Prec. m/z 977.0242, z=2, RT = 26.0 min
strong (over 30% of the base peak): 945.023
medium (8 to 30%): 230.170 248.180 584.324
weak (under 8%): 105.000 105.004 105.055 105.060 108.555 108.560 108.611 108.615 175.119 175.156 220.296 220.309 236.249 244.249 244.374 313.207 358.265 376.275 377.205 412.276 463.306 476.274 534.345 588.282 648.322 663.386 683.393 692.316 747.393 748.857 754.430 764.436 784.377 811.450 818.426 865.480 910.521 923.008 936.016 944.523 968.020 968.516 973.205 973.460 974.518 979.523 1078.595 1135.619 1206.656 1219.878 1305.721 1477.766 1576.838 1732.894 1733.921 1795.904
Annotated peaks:
376.275 → y1 +K[TMT6plex]
463.306 → y2 +S
534.345 → y3 +A
663.386 → y4 +E
764.436 → y5 +T
865.480 → y6 +T
979.523 → y7 +N
1078.595 → y8 +V
1135.619 → y9 +G
1206.656 → y10 +A
1305.721 → y11 +V
1477.766 → y13 +GD
1576.838 → y14 +V
377.205 → b1 +[TMT6plex]-M[Oxidation]
476.274 → b2 +V
648.322 → b4 +GD
747.393 → b5 +V
818.426 → b6 +A
974.518 → b8 +GV
358.265 → y1-H2O
412.276 → b2-CH4SO
584.324 → b4-CH4SO
683.393 → b5-CH4SO
754.430 → b6-CH4SO
811.450 → b7-CH4SO
910.521 → b8-CH4SO
945.023 → p-CH4SO^2
968.020 → p-H2O^2
968.516 → p-NH3^2
230.170 → whole tag
Suggested sequence: [TMT6plex]-M[Oxidation]VGDVAGVNTTEASK[TMT6plex]
Reliability: high, 99%
Intensity explained: 73% | Backbone bonds with an ion: 13 of 14 | Neutral mass: 1952.034 Da

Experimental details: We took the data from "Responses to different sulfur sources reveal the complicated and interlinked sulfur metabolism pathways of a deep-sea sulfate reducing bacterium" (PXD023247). The sample was sourced from Oceanidesulfovibrio marinus. Experimental condition: run type: fraction series; strain: CS1; material: cells. Protease: trypsin. Tandem mass spectra were obtained on Q Exactive Plus by means of HCD fragmentation.